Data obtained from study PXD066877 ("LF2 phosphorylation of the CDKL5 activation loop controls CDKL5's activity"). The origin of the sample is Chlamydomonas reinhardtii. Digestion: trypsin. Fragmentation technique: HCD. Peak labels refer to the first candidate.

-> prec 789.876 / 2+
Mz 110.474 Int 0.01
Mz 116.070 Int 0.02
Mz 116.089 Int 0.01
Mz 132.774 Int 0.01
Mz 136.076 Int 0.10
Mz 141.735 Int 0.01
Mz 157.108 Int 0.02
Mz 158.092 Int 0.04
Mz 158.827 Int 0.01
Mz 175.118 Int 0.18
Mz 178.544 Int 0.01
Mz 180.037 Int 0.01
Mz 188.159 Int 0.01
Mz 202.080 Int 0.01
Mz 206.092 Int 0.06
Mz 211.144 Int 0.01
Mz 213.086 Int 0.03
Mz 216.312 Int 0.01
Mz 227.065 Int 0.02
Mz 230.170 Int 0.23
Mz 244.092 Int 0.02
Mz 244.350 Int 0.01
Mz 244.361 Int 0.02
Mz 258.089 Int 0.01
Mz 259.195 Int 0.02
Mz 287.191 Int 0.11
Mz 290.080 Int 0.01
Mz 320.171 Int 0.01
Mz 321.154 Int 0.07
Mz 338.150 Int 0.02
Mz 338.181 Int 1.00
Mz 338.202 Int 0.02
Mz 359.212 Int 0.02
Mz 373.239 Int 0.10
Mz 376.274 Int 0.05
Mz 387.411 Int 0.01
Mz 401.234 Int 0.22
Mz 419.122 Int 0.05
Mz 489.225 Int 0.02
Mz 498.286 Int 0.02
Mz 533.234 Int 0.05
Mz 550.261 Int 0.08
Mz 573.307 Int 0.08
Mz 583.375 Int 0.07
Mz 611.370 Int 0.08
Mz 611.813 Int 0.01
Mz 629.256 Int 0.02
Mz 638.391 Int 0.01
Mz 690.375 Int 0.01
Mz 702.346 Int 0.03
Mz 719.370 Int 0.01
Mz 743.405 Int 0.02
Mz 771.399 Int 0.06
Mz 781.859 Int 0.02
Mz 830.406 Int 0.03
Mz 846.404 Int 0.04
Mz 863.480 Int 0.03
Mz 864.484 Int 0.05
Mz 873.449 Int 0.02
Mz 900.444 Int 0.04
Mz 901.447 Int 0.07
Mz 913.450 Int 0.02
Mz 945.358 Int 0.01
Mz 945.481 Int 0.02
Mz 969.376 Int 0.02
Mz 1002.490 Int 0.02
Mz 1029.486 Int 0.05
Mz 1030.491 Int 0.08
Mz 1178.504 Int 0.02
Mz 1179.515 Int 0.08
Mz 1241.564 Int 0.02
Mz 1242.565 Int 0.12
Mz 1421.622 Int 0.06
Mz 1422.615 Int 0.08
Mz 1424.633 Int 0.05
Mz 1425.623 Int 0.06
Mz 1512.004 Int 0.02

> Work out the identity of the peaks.
175.12 y(1)
338.18 y(2)
550.26 y(4)
1178.50 y(9)
287.19 b(1)
401.23 b(2)
498.29 b(3)
611.37 b(4)
771.40 b(5)
900.44 b(6)
1029.49 b(7)
1241.56 b(9)
157.11 y(1)-H2O
158.09 y(1)-NH3
320.17 y(2)-H2O
321.15 y(2)-NH3
533.23 y(4)-NH3
259.20 a(1)
373.24 a(2)
583.38 a(4)
743.41 a(5)
211.14 PL internal
213.09 PD internal
290.08 C(cam)E internal
419.12 C(cam)EE internal
629.26 PLC(cam)EE internal
136.08 imm Y
230.17 whole tag

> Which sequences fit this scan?
(tmt)-GNPLC(cam)EEPDYR
Estimated confidence: 99%